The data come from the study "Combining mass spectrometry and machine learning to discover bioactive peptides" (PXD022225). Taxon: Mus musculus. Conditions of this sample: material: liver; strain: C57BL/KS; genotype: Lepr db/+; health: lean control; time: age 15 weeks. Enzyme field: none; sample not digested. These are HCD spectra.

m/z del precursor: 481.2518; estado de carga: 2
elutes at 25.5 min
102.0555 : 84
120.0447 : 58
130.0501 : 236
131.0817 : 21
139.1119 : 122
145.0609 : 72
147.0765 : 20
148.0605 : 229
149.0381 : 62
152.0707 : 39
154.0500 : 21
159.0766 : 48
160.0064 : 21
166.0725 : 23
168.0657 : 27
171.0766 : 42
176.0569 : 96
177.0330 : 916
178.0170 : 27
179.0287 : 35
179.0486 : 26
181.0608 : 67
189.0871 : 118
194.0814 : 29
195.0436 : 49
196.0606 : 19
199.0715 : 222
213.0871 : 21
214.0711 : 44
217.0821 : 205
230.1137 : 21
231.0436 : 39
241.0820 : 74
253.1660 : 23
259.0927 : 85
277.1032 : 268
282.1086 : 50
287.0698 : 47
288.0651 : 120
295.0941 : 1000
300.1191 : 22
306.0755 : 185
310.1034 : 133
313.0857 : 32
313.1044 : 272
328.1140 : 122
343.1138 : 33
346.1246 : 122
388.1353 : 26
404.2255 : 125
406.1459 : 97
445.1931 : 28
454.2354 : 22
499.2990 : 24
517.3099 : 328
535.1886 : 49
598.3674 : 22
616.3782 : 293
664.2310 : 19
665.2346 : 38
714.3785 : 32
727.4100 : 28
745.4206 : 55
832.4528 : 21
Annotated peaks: 404.2255 [y4] | 517.3099 [y5 +I] | 616.3782 [y6 +V] | 745.4206 [y7 +E] | 832.4528 [y8 +S] | 130.0501 [b1 +(ac)-S] | 217.0821 [b2 +S] | 346.1246 [b3 +E] | 445.1931 [b4 +V] | 714.3785 [b6 +IR] | 230.1137 [y3-H2O] | 499.2990 [y5-H2O] | 598.3674 [y6-H2O] | 727.4100 [y7-H2O] | 199.0715 [b2-H2O] | 328.1140 [b3-H2O] | 102.0555 [a1] | 189.0871 [a2]
First choice: (ac)-SSEVIRGTA
Confidence: 98%
Error: +1.5 ppm
Cleavages seen: 6 of 8
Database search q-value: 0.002
Protein's organism: Mus musculus